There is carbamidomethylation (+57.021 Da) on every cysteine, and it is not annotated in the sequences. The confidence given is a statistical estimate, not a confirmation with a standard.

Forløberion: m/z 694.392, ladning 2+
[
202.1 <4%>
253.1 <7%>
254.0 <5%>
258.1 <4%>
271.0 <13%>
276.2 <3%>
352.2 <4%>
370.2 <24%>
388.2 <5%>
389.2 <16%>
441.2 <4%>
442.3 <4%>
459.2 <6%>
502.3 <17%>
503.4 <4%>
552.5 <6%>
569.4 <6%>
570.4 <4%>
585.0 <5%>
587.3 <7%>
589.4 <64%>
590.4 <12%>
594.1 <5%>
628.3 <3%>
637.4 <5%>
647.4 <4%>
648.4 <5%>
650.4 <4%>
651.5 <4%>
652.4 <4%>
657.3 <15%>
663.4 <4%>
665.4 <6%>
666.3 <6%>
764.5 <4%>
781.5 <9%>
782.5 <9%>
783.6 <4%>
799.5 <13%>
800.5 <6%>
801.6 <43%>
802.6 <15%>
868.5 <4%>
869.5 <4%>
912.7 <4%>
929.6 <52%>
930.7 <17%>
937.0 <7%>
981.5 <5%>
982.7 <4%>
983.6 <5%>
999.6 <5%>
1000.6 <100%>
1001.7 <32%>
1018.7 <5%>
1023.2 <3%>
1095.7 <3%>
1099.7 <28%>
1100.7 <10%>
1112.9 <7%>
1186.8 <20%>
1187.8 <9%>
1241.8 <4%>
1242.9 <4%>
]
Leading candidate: NSSVAQIVSLLEK, 99%
Formula: C60H106N16O21
Calculated mass: 1386.7718 Da
Share of listed intensity explained: 80%
Backbone bonds with an ion: 11 of 12
Source protein: ATP synthase subunit alpha (atpA, Q601Z7)
Organism: Mesomycoplasma hyopneumoniae
Peak assignments: 1000.6 -> y9 | 589.4 -> y5 | 929.6 -> y8 | 801.6 -> y7 | 1001.7 -> y9 iso1 | 1099.7 -> y10 | 370.2 -> b4-H2O | 1186.8 -> y11 | 502.3 -> y4 | 930.7 -> y8 iso1 | 389.2 -> y3 | 802.6 -> y7 iso1 | 799.5 -> b8 | 271.0 -> b3-H2O | 590.4 -> y5 iso1 | 1100.7 -> y10 iso1 | 781.5 -> b8-H2O | 1187.8 -> y11 iso1 | 587.3 -> b6 | 459.2 -> b5 | 569.4 -> b6-H2O | 800.5 -> b8 iso1 | 983.6 -> y9-NH3 | 999.6 -> b10 | 388.2 -> b4 | 981.5 -> b10-H2O | 637.4 -> y12(2+) | 868.5 -> b9-H2O | 258.1 -> y2-H2O | 503.4 -> y4 iso1 | 442.3 -> b5-NH3 | 202.1 -> b2 | 441.2 -> b5-H2O | 1241.8 -> b12 | 276.2 -> y2 | 1095.7 -> b11-NH3

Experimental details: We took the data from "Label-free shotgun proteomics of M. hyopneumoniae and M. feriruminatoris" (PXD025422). The study's record names Mesomycoplasma hyopneumoniae 232 and Mycoplasma feriruminatoris. Experimental condition: strain: 232; material: cells; medium: Hayflick medium without glucose with 0.5% sodium pyruvate; time: 48 h growth. Peptides were generated by digestion with trypsin. Peptides were fragmented with CID and the spectra were recorded on LTQ Orbitrap Velos. Low-resolution MS/MS; allow 0.5 m/z on fragment masses.